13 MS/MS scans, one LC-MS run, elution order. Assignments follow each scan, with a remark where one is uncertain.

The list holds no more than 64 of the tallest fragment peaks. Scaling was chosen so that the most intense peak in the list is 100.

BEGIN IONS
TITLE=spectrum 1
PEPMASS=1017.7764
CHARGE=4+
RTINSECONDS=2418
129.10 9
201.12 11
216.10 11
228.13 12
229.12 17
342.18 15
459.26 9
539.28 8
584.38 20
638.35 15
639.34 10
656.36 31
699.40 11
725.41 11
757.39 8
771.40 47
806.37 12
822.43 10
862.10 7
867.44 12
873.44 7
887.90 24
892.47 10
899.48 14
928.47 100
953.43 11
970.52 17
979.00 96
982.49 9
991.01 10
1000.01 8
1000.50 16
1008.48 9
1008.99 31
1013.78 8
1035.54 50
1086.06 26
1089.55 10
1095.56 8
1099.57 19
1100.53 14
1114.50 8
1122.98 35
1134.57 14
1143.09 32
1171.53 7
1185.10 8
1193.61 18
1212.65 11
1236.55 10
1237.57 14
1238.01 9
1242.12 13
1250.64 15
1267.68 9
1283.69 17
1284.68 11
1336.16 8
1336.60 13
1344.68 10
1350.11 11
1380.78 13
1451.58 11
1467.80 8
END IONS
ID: EVITNVKPPSTTLSTNTNTITPDSSSVAIEAKPQSPQSK, very high
Intensity explained: 66%
Peaks accounted for: 129.10 [y1-H2O], 201.12 [a2], 216.10 [int(TN)], 229.12 [b2], 459.26 [y4], 539.28 [b5-H2O], 638.35 [b6-H2O], 639.34 [b6-NH3], 656.36 [b6], 725.41 [b14-H2O²⁺], 771.40 [y7], 822.43 [y16²⁺], 892.47 [b17²⁺], 899.48 [y8], 928.47 [y18²⁺], 970.52 [y9], 979.00 [y19²⁺], 991.01 [b19-H2O²⁺], 1000.01 [b19²⁺], 1035.54 [y20²⁺], 1086.06 [y21²⁺], 1095.56 [y32³⁺], 1099.57 [y10], 1134.57 [y22-NH3²⁺], 1143.09 [y22²⁺], 1185.10 [y23-NH3²⁺], 1193.61 [y23²⁺], 1212.65 [y11], 1242.12 [y24-NH3²⁺], 1250.64 [y24²⁺], 1267.68 [b12], 1283.69 [y12], 1336.16 [y26-NH3²⁺], 1344.68 [y26²⁺], 1380.78 [b13], 1467.80 [b14]

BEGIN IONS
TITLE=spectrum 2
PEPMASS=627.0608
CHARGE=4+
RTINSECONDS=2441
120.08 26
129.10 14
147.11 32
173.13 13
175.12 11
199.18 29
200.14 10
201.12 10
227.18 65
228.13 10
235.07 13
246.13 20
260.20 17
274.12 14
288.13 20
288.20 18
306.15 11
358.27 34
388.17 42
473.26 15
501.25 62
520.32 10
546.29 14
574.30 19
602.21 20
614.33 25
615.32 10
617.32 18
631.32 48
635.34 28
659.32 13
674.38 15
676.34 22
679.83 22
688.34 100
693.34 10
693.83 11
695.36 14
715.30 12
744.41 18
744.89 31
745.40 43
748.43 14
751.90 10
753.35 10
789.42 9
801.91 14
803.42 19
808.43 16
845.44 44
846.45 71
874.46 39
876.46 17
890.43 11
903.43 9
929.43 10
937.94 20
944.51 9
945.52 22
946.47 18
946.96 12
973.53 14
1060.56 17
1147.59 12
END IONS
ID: C[Carbamidomethyl]LNLISDSNINNSSVAEKEEIR, very high
Intensity explained: 52%
Peaks accounted for: 173.13 [int(IS-CO)], 175.12 [y1], 199.18 [int(LI-CO)], 200.14 [int(LN-CO)], 201.12 [int(IS)], 227.18 [int(LI)], 228.13 [int(LN)], 246.13 [a2], 274.12 [b2], 288.20 [y2], 388.17 [b3], 473.26 [a4], 501.25 [b4], 546.29 [y4], 574.30 [y10²⁺], 614.33 [b5], 631.32 [y11²⁺], 674.38 [y5], 679.83 [y12-NH3²⁺], 688.34 [y12²⁺], 744.89 [y13²⁺], 801.91 [y14²⁺], 803.42 [y6], 874.46 [y7], 937.94 [y17-NH3²⁺], 973.53 [y8], 1060.56 [y9], 1147.59 [y10]

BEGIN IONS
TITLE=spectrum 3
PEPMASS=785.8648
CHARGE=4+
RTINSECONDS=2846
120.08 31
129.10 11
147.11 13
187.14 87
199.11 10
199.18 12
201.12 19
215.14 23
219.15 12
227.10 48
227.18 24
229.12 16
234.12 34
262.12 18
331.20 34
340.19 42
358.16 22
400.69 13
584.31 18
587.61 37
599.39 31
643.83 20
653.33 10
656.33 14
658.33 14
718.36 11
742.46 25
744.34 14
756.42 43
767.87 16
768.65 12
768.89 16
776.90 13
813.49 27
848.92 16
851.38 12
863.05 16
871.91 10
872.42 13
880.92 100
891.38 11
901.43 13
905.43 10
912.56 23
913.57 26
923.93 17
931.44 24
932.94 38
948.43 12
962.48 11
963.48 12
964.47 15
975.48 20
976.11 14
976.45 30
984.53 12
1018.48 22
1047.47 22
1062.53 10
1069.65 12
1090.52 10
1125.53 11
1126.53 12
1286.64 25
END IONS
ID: TIPELPFC[Carbamidomethyl]M[Oxidation]SSTPEM[Oxidation]TPVDEKC[Carbamidomethyl]NLPSK, high
Intensity explained: 44%
Peaks accounted for: 120.08 [F immonium], 129.10 [y1-H2O], 147.11 [y1], 187.14 [a2], 215.14 [b2], 331.20 [y3], 340.19 [int(IPE)], 584.31 [int(PELPF)], 587.61 [y15³⁺], 643.83 [y11²⁺], 718.36 [y6], 744.34 [int(PELPFC[Carbamidomethyl])], 767.87 [y13²⁺], 848.92 [y15-CH4SO²⁺], 863.05 [y22³⁺], 871.91 [y15-H2O²⁺], 872.42 [y15-H2O²⁺ 13C], 880.92 [y15²⁺], 931.44 [y16²⁺], 976.11 [y25³⁺], 1018.48 [y18²⁺], 1090.52 [y9], 1286.64 [y11]

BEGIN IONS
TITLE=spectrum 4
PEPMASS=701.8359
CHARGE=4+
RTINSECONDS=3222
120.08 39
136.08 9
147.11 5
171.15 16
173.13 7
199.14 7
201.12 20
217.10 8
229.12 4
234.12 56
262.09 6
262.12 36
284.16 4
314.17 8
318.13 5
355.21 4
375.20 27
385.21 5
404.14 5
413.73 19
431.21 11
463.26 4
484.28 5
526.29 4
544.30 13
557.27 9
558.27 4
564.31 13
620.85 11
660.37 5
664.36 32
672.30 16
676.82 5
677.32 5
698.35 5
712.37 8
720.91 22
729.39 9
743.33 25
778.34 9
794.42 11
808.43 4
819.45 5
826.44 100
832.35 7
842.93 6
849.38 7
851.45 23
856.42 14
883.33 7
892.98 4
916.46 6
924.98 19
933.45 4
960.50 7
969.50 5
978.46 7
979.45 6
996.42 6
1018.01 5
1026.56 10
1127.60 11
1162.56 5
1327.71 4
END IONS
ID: no peptide assigned

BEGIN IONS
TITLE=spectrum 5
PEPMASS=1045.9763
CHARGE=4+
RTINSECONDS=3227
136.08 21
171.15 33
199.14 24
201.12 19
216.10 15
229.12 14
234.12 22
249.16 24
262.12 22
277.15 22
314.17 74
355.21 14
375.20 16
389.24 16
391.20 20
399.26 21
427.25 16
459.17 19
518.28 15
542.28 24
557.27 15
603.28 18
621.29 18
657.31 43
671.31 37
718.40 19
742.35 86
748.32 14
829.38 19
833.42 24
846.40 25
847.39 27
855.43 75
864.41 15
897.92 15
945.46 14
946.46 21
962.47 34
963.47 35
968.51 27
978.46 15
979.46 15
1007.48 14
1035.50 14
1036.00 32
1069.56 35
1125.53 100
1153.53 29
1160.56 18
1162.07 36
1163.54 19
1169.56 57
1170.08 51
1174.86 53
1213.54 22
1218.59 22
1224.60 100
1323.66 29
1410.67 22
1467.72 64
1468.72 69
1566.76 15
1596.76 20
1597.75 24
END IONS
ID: VVDIDDPDMM[Oxidation]VDSFTM[Oxidation]PNISHSNIDYQTLLANSDHAK, low; alternatively VVDIDDPDM[Oxidation]MVDSFTM[Oxidation]PNISHSNIDYQTLLANSDHAK, very low; alternatively VVDIDDPDM[Oxidation]M[Oxidation]VDSFTMPNISHSNIDYQTLLANSDHAK, very low
The doubt is over which residue is modified.
Peaks accounted for (top candidate): 136.08 [Y immonium], 171.15 [a2], 199.14 [b2], 201.12 [y2-NH3], 314.17 [b3], 355.21 [y3], 399.26 [a4], 427.25 [b4], 459.17 [int(DIDD)], 542.28 [b5], 557.27 [y5], 657.31 [b6], 671.31 [y6], 742.35 [y7], 855.43 [y8], 968.51 [y9], 1007.48 [y18²⁺], 1069.56 [y10], 1160.56 [y21-H2O²⁺], 1410.67 [y25²⁺]

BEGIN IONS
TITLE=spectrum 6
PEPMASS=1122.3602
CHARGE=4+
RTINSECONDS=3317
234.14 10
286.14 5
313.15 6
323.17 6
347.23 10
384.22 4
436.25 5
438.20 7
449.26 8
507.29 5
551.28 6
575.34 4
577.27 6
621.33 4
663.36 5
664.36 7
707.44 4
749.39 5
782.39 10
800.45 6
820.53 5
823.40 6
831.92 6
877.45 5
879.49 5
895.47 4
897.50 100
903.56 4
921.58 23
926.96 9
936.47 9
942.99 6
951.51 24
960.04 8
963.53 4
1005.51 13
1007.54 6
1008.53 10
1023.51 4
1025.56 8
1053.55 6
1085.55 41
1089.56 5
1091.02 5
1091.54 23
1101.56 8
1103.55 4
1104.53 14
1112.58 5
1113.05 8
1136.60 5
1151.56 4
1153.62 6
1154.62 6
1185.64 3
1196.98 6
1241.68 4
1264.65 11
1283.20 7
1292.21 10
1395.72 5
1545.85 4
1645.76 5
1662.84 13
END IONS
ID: not identified

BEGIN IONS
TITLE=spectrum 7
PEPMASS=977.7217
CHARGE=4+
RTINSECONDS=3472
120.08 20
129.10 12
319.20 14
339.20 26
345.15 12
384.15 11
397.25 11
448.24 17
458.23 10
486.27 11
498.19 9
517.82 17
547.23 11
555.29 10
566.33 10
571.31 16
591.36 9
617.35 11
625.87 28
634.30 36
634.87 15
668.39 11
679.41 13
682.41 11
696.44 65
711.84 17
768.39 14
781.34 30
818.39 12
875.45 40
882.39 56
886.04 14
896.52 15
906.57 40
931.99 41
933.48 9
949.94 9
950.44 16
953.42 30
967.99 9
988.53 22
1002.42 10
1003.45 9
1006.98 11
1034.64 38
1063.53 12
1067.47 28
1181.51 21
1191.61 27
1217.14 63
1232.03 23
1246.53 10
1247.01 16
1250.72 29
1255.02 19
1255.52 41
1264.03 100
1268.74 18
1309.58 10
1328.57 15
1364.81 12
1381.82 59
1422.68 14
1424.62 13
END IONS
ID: KLNLNLPLQFSLPNGDNSTTTNTDQNNATM[Oxidation]GEETAK, high
Intensity explained: 63%
Peaks accounted for: 120.08 [F immonium], 129.10 [y1-H2O], 319.20 [y3], 339.20 [b3-NH3], 384.15 [int(PNGD)], 397.25 [b7²⁺], 448.24 [y4], 486.27 [int(PLQF)], 498.19 [int(PNGDN)], 517.82 [b9²⁺], 566.33 [b5-NH3], 591.36 [b10²⁺], 625.87 [b11-H2O²⁺], 634.30 [y6], 634.87 [b11²⁺], 679.41 [b6-NH3], 682.41 [b12-H2O²⁺], 696.44 [b6], 781.34 [y7], 818.39 [y8-CH4SO], 882.39 [y8], 906.57 [b8], 953.42 [y9], 1034.64 [b9], 1067.47 [y10], 1181.51 [y11], 1232.03 [y24-CH4SO²⁺], 1250.72 [b11-H2O], 1255.02 [y24-H2O²⁺], 1255.52 [y24-NH3²⁺], 1264.03 [y24²⁺], 1268.74 [b11], 1381.82 [b12]

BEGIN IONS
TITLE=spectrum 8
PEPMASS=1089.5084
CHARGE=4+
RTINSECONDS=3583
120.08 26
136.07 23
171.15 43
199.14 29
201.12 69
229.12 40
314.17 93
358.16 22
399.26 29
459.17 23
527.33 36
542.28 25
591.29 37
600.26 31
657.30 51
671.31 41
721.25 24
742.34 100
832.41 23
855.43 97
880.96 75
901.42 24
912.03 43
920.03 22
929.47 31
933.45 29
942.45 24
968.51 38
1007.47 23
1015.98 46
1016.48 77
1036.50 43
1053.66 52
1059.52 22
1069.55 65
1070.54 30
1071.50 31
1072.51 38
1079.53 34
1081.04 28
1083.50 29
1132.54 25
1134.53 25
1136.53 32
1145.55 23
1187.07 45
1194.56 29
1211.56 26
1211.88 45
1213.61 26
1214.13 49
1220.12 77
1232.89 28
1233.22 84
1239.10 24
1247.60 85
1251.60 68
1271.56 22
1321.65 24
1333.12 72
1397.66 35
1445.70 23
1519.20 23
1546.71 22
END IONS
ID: LSEEDSEDEGDNSIPPTIGPNDLEM[Oxidation]EPLGTVEPVDISNER, very low; alternatively MVLTDAEELRSPVITSDM[Oxidation]SFFDLESNHSSDSVHLLC[Carbamidomethyl]EK, very low
The fragments do not clearly separate these candidates.
Peaks accounted for (top candidate): 201.12 [b2], 832.41 [y7], 901.42 [y16²⁺], 929.47 [y8], 1071.50 [y19-NH3²⁺]

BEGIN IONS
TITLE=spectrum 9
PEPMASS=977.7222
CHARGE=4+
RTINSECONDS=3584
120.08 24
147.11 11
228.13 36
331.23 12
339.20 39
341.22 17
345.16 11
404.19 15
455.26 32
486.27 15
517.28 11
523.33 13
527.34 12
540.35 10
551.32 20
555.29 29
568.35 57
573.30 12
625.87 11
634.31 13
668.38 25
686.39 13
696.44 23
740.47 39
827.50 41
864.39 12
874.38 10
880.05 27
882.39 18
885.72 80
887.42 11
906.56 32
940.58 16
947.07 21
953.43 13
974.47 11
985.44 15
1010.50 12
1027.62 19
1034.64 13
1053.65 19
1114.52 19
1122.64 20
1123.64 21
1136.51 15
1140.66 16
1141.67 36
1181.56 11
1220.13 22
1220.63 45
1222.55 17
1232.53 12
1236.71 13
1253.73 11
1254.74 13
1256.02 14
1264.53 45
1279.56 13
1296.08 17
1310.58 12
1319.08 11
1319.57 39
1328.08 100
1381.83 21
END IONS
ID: LNLNLPLQFSLPNGDNSTTTNTDQNNATM[Oxidation]GEETAKK, high
Intensity explained: 52%
Peaks accounted for: 120.08 [F immonium], 147.11 [y1], 228.13 [b2], 339.20 [int(PLQ)], 341.22 [b3], 455.26 [b4], 486.27 [int(PLQF)], 540.35 [a5], 551.32 [b5-NH3], 568.35 [b5], 573.30 [int(PLQFS)], 686.39 [int(PLQFSL)], 885.72 [y25³⁺], 906.56 [b8], 985.44 [y18²⁺], 1010.50 [y9], 1122.64 [b10-H2O], 1123.64 [b10-NH3], 1136.51 [y21²⁺], 1140.66 [b10], 1222.55 [y23²⁺], 1236.71 [b11-NH3], 1253.73 [b11], 1254.74 [b11 13C], 1279.56 [y24²⁺], 1296.08 [y25-CH4SO²⁺], 1319.08 [y25-H2O²⁺], 1319.57 [y25-NH3²⁺], 1328.08 [y25²⁺]

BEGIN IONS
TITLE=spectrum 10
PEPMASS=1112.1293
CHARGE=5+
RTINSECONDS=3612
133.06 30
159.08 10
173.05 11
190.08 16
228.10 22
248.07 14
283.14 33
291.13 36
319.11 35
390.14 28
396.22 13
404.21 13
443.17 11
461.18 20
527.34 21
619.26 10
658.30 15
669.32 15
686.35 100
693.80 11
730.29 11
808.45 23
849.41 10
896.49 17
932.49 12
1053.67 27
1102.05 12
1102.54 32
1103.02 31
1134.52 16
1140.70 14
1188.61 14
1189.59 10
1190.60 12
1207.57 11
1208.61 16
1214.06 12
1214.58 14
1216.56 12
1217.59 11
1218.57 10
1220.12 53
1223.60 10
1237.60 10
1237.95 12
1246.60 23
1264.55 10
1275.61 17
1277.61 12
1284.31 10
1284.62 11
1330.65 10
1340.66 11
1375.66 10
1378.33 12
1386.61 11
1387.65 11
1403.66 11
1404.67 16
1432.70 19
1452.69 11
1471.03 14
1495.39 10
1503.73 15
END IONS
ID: no peptide assigned

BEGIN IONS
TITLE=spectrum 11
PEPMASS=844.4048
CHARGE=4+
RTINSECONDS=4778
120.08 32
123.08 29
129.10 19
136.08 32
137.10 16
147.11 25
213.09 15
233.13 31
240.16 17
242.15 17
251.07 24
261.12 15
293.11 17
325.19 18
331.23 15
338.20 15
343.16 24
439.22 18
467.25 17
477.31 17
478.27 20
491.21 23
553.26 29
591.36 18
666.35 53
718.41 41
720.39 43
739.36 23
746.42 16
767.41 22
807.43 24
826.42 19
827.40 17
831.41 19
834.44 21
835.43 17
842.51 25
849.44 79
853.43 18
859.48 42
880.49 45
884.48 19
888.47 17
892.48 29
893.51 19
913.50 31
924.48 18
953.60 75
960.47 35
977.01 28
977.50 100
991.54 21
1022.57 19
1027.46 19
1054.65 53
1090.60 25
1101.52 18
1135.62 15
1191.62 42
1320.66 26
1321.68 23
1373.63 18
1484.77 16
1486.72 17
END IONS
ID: QVLDNLTM[Oxidation]EKSDLEMQYETLQEELM[Oxidation]ALK, low; alternatively QVLDNLTMEKSDLEM[Oxidation]QYETLQEELM[Oxidation]ALK, very low
The doubt is over which residue is modified.
Peaks accounted for (top candidate): 129.10 [y1-H2O], 136.08 [Y immonium], 147.11 [y1], 331.23 [y3], 343.16 [int(LDN)], 439.22 [b4-NH3], 478.27 [y4], 491.21 [int(LTM[Oxidation]E)], 553.26 [b5-NH3], 591.36 [y5], 666.35 [b6-NH3], 720.39 [y6], 831.41 [y7-H2O], 849.44 [y7], 913.50 [y8-CH4SO], 960.47 [y8-NH3], 977.50 [y8], 1090.60 [y9], 1191.62 [y10], 1320.66 [y11], 1373.63 [b12-NH3], 1486.72 [b13-NH3]

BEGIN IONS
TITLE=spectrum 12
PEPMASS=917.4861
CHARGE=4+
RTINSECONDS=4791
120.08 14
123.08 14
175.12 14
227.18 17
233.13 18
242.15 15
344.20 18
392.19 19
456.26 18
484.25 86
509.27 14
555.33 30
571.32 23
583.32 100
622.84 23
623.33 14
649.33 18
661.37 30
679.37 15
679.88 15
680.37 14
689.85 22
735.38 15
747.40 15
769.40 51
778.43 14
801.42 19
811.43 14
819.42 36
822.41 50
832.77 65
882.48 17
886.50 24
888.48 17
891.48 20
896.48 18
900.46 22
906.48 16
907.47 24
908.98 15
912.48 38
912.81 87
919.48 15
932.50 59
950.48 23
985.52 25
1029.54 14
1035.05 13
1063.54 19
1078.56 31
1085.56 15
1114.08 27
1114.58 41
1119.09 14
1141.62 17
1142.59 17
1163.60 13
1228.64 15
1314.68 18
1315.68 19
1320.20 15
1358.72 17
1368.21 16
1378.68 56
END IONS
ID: LLAFASSELPPSQVASVIVEHIPAM[Oxidation]LQSANVFER, high
Intensity explained: 42%
Peaks accounted for: 120.08 [F immonium], 175.12 [y1], 227.18 [b2], 509.27 [int(PPSQV)], 689.85 [y12²⁺], 735.38 [y6], 801.42 [b8-H2O], 819.42 [b8], 822.41 [y7], 912.48 [y25³⁺], 912.81 [y25³⁺ 13C], 932.50 [b9], 950.48 [y8], 985.52 [y17²⁺], 1035.05 [y18²⁺], 1063.54 [y9], 1078.56 [y19²⁺], 1114.08 [y20²⁺], 1114.58 [y20²⁺ 13C], 1163.60 [y21²⁺], 1314.68 [y12-CH4SO], 1315.68 [y12-CH4SO 13C], 1368.21 [y25²⁺], 1378.68 [y12]

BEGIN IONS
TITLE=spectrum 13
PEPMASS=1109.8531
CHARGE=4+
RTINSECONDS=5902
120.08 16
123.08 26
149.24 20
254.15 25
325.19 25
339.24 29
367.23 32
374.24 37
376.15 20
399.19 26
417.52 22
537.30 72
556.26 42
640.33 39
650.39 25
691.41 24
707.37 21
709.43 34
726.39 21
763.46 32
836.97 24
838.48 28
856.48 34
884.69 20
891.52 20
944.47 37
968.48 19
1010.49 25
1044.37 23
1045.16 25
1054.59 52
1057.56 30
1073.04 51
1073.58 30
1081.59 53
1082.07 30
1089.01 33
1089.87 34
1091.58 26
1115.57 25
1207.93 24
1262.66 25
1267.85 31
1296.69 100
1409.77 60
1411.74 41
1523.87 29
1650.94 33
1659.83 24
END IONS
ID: IASIPNLFPTDLEIFQLFTNPSVDIQIINQYQLLYNLK, high
Intensity explained: 52%
Peaks accounted for: 120.08 [F immonium], 254.15 [b3-H2O], 367.23 [b4-H2O], 374.24 [y3], 537.30 [y4], 556.26 [int(PTDLE)], 640.33 [y10-NH3²⁺], 650.39 [y5], 691.41 [b7-H2O], 709.43 [b7], 763.46 [y6], 838.48 [b8-H2O], 856.48 [b8], 891.52 [y7], 1054.59 [b10], 1081.59 [y18²⁺], 1262.66 [y21²⁺], 1296.69 [y10], 1409.77 [y11], 1411.74 [b13], 1650.94 [y13]

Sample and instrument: The sample originates from Saccharomyces cerevisiae. Sample conditions: material: purified SWI/SNF complex bound to nucleosomes; treatment: BS3 crosslinking; dose: 115 uM BS3; time: 2 h crosslinking. The proteins underwent trypsin digestion. Acquisition details: instrument LTQ Orbitrap Elite, fragmentation HCD.